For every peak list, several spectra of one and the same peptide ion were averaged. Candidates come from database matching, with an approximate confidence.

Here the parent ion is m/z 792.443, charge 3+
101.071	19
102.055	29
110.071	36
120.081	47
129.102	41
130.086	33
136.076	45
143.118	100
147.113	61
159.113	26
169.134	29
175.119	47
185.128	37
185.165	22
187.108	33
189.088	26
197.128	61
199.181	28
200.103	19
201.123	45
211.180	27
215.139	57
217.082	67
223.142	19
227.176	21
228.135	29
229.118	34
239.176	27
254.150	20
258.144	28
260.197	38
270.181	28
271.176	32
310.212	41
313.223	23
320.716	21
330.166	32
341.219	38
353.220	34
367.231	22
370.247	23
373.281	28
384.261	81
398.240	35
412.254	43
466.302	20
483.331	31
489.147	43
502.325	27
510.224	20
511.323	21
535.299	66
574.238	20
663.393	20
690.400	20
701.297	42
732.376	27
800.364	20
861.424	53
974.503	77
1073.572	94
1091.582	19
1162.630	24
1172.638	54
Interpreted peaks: 1073.572 = y9; 974.503 = y8; 147.113 = y1; 1172.638 = y10; 861.424 = y7; 489.147 = internal EDDE; 129.102 = y1-H2O; 260.197 = y2; 341.219 = internal AGLV; 130.086 = y1-NH3; 102.055 = imm. E; 270.181 = internal GLV; 373.281 = y3; 502.325 = y4; 732.376 = y6; 101.071 = imm. Q
Putative peptide: TGR[Dimethyl:2H(4)]QVAM[Oxidation]GLAGLVVIEDDEILK
Est. probability: 90%
Modified residues: a deuterated dimethyl label on R3 and oxidation on M7
Theoretical neutral mass: 2374.3080 Da
Bond coverage: 9 of 21
Protein: Multicopper oxidase CueO (cueO, P36649)
Protein positions: 148-169

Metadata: Origin (species): Escherichia coli. How were the ions fragmented? By HCD.